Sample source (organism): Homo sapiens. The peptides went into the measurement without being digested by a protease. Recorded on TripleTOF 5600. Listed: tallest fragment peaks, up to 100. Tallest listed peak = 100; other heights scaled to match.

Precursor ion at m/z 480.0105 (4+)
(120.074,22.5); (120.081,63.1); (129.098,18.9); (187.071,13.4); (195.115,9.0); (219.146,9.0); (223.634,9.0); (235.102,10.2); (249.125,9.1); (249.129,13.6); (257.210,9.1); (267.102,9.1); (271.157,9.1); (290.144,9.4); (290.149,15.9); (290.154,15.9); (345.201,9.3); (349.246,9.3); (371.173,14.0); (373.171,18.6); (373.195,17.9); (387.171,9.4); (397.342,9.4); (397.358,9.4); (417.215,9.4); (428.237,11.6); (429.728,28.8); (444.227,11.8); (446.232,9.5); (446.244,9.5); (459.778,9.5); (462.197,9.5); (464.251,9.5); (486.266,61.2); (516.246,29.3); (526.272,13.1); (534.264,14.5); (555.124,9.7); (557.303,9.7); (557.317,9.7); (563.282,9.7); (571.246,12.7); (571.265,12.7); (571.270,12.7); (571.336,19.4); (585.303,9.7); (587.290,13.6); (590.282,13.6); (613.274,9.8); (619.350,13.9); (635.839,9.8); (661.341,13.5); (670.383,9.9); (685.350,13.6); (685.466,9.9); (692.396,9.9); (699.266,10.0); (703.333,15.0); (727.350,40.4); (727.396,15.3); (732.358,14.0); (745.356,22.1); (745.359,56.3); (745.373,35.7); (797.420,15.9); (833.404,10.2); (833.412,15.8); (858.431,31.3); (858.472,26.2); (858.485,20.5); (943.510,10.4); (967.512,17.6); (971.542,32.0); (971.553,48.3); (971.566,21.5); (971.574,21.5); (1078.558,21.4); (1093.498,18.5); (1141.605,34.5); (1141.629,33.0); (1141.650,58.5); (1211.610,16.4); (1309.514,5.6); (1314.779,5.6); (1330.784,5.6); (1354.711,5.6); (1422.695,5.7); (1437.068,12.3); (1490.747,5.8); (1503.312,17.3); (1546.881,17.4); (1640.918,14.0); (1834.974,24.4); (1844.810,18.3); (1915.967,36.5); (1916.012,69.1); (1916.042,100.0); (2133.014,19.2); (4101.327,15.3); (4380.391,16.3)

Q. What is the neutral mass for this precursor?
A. Multiplying (m/z − 1.00728) by 4 gives a neutral mass of 1916.013 Da.

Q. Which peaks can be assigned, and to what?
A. 290.144 is y_2; 446.244 is y_3; 223.634 is y_3++; 745.359 is y_6; 373.195 is y_6++; 249.125 is y_6+++; 858.431 is y_7; 429.728 is y_7++; 971.542 is y_8; 486.266 is y_8++; 1141.629 is y_10; 571.336 is y_10++; 635.839 is y_11++; 692.396 is y_12++; 1640.918 is y_14; 534.264 is b_4; 833.404 is b_7; 417.215 is b_7++; 428.237 is y_3-H2O; 727.350 is y_6-H2O; 516.246 is b_4-H2O; 670.383 is b_12-NH3++; 727.396 is b_13-H2O++; 571.246 is int(PSDRD); 120.081 is imm F

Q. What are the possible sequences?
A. FEKELEGILLPSDRDR, 99%

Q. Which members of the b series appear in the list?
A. b4 and b7.